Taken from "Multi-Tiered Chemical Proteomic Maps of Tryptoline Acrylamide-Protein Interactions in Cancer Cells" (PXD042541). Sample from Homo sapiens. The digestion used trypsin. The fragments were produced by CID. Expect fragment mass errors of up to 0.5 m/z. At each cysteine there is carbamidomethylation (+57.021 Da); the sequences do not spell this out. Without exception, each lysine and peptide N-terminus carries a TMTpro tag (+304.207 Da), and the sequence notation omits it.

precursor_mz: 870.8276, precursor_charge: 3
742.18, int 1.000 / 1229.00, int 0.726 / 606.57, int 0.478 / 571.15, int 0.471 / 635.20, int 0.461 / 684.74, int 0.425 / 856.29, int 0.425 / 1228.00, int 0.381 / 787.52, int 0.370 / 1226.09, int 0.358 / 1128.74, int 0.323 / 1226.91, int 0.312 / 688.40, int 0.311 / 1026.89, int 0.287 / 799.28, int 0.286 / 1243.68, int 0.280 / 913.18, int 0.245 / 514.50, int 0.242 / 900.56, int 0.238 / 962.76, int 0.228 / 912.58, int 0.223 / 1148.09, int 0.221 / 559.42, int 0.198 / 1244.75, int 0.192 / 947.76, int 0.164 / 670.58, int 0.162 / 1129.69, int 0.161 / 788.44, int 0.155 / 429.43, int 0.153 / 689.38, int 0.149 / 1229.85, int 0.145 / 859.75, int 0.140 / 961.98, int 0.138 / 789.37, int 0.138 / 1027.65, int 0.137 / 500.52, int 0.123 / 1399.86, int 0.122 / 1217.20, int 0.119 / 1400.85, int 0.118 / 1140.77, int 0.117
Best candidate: RPGLEGLLAGVDNNLVELEAAR
Assignment confidence: 0.99
Mods: only the fixed ones
Calculated monoisotopic mass: 2609.4462 Da
Mass error: +5.7 ppm
Neutral mass: 2609.461 Da
Interpreted peaks:
742.18, int 1.000 = b(12)^2+ / 1229.00, int 0.726 = none / 606.57, int 0.478 = b(9)^2+ / 571.15, int 0.471 = b(8)^2+ / 635.20, int 0.461 = b(10)^2+ / 684.74, int 0.425 = b(11)^2+ / 856.29, int 0.425 = b(14)^2+ / 1228.00, int 0.381 = none / 787.52, int 0.370 = y(7) / 1226.09, int 0.358 = none / 1128.74, int 0.323 = y(10) / 1226.91, int 0.312 = none / 688.40, int 0.311 = y(6) / 1026.89, int 0.287 = b(17)^2+ or y(20)^2+ / 799.28, int 0.286 = b(13)^2+ / 1243.68, int 0.280 = y(11) / 913.18, int 0.245 = none / 514.50, int 0.242 = b(7)^2+ / 900.56, int 0.238 = y(8) / 962.76, int 0.228 = none / 912.58, int 0.223 = b(15)^2+ / 1148.09, int 0.221 = b(19)^2+ / 559.42, int 0.198 = y(5) / 1244.75, int 0.192 = y(11) iso1 / 947.76, int 0.164 = none / 670.58, int 0.162 = none / 1129.69, int 0.161 = y(10) iso1 / 788.44, int 0.155 = y(7) iso1 / 429.43, int 0.153 = b(5)^2+ / 689.38, int 0.149 = y(6) iso1 / 1229.85, int 0.145 = none / 859.75, int 0.140 = none / 961.98, int 0.138 = b(16)^2+ / 789.37, int 0.138 = none / 1027.65, int 0.137 = none / 500.52, int 0.123 = none / 1399.86, int 0.122 = y(13) / 1217.20, int 0.119 = none / 1400.85, int 0.118 = y(13) iso1 / 1140.77, int 0.117 = b(8)